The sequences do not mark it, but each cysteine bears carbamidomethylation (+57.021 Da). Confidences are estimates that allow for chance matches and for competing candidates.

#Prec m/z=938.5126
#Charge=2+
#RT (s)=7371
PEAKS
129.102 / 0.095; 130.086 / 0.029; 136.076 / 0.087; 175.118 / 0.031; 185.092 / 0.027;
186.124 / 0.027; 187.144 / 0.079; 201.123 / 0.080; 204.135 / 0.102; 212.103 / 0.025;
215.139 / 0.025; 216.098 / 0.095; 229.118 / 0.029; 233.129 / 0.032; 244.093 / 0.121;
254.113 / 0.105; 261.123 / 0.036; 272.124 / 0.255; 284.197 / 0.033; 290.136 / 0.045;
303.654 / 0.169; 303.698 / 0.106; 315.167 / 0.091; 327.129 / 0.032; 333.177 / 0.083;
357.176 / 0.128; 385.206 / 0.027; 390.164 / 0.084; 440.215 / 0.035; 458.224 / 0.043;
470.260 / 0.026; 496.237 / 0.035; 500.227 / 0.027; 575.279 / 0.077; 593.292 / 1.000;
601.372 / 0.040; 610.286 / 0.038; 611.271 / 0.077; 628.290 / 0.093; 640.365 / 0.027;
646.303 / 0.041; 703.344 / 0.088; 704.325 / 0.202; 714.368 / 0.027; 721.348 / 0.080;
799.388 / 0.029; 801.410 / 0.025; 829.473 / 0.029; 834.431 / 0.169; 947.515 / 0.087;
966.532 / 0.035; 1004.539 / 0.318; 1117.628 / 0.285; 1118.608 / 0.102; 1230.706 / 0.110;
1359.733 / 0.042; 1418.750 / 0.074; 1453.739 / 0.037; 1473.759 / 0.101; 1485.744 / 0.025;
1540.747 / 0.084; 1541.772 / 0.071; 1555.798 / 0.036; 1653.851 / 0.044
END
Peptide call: STTINEIIGLLQPYEGK
How sure: good
Not ruled out: none
Modified residues: none; Monoisotopic mass: 1874.9989 Da; Error: +6.2 ppm; Matched intensity: 73%; Bond coverage: 12 of 16; Protein: ABC transporter ATP-binding protein (IGS65_005805, A0AAX1K0Q1); Residues: 41-57; Protein's organism: Streptococcus mutans; Neutral mass: 1875.011 Da; Order not shown by the fragments: S1-T3, I4-N5, G16-K17
Ion assignments:
129.102 → y1-18
130.086 → y1-17
136.076 → Y immonium
186.124 → y2-18
187.144 → internal TI-28
204.135 → y2
215.139 → internal TI
216.098 → internal NE-28
233.129 → internal PY-28
244.093 → internal NE
261.123 → internal PY
272.124 → b3-18
284.197 → internal IIG
290.136 → b3
315.167 → y3-18
333.177 → y3
357.176 → internal INE
385.206 → b4-18
390.164 → internal PYE
458.224 → internal TINE
470.260 → internal INEI
496.237 → y4
500.227 → b5-17
575.279 → y5-18
593.292 → y5
628.290 → b6-18
646.303 → b6
703.344 → y6-18
704.325 → y6-17
721.348 → y6
834.431 → y7
947.515 → y8
1004.539 → y9
1117.628 → y10
1230.706 → y11
1359.733 → y12

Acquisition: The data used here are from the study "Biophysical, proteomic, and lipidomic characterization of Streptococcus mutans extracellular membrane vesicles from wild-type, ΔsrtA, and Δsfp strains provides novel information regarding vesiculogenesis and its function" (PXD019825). This sample is of Streptococcus mutans serotype C origin. The proteins had been digested by trypsin. The data come from Q Exactive HF.